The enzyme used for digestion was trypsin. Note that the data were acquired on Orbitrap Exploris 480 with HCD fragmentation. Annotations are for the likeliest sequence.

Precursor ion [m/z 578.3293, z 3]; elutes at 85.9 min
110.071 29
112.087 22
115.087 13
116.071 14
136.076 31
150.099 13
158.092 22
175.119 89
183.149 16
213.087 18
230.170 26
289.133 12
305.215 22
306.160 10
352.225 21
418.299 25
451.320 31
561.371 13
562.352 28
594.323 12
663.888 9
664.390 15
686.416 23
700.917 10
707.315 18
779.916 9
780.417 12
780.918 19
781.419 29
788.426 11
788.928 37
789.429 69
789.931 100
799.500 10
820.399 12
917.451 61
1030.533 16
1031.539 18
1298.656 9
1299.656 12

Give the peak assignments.
175.119: y1
306.160: y2
707.315: y6
820.399: y7
917.451: y8
1030.533: y9
418.299: b1
352.225: b3²⁺
663.888: b9²⁺
158.092: y1-NH3
289.133: y2-NH3
1298.656: y11-NH3
686.416: b3-NH3
799.500: b4-NH3
112.087: immonium R-NH3
305.215: whole tag
664.390: b9²⁺ 13C
1031.539: y9 13C
1299.656: y11-NH3 13C

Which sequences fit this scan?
{"(tmtpro)-IERLPLEGNTMR": "99%"}

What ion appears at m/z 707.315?
The ion y6 gives the peak at m/z 707.315; it corresponds to the last 6 residues (EGNTMR), charge 1+.